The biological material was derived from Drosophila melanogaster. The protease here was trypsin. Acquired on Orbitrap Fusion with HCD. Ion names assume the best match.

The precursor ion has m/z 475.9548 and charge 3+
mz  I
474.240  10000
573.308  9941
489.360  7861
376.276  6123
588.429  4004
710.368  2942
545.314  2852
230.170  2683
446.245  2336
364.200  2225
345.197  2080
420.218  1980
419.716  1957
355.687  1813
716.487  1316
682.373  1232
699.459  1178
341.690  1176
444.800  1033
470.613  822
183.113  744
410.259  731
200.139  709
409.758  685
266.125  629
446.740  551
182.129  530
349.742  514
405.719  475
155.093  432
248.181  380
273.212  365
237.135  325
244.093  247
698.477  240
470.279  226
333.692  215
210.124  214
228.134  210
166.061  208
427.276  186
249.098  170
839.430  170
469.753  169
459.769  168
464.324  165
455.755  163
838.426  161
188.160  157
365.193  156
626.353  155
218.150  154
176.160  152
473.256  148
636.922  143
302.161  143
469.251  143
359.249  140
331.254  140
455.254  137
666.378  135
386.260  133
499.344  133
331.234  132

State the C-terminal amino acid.
K (lysine).

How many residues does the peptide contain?
Number of residues: 8.

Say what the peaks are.
y_1 +K[TMT6plex] 376.276
y_2 +L 489.360
y_3 +V 588.429
y_4 +Q 716.487
y_5++ +H 427.276
b_1 +[TMT6plex]-D 345.197
b_2 +E 474.240
b_3 +V 573.308
b_4 +H 710.368
b_4++ 355.687
b_5 +Q 838.426
b_5++ 419.716
b_6++ +V 469.251
y_1-NH3 359.249
y_4-H2O 698.477
y_4-NH3 699.459
a_2 446.245
a_3 545.314
a_4 682.373
precursor-NH3+++ 470.279
internal-QV-CO 200.139
internal-QV 228.134
internal-VH 237.135
internal-HQ 266.125
internal-VHQ 365.193
cleaved tag 230.170
b_5++ 13C 420.218
b_6++ 13C 469.753
b_5 13C 839.430

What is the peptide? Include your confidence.
1. [TMT6plex]-DEVHQVLK[TMT6plex]: very strong, 99%